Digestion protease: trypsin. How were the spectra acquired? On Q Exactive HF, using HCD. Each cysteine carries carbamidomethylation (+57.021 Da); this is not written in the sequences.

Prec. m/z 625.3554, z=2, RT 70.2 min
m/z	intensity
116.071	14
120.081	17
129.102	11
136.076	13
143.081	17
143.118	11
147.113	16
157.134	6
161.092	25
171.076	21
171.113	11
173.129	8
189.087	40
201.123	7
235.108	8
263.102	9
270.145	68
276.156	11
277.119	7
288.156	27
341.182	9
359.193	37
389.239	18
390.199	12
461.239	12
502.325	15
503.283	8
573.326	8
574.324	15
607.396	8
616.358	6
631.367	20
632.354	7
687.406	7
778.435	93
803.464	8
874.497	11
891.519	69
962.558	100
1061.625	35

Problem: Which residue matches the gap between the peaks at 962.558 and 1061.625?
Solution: The gap comes to 99.067. The residue that fits is valine (V), residue mass 99.068.

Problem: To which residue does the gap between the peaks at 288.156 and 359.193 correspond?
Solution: The gap equals 71.037 and corresponds to alanine (A), which has a residue mass of 71.037.

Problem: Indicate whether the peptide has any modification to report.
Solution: None.

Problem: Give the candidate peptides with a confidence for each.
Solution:
#1 STVAIFEILEK	0.99

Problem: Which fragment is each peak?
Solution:
147.113 y1
276.156 y2
389.239 y3
502.325 y4
631.367 y5
778.435 y6
891.519 y7
962.558 y8
1061.625 y9
189.087 b2
288.156 b3
359.193 b4
129.102 y1-H2O
874.497 y7-NH3
573.326 y10-NH3++
171.076 b2-H2O
270.145 b3-H2O
341.182 b4-H2O
161.092 a2
143.118 VA-CO internal
171.113 VA internal
173.129 TV-CO internal
201.123 TV internal
277.119 FE internal
461.239 AIFE internal
503.283 IFEI internal
120.081 F immonium

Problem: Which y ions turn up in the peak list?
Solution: y1, y2, y3, y4, y5, y6, y7, y8 and y9.

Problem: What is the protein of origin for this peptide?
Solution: PurE domain-containing protein (PAICS, A0A8D3E2Y4), residues 780 to 790 (shared; other genes: 2).

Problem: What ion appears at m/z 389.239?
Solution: The identity of the m/z 389.239 peak is y3: the last 3 residues (LEK), charge 1+.

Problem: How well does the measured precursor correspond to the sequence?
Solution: Error -0.2 ppm vs. calculated m/z 625.3556.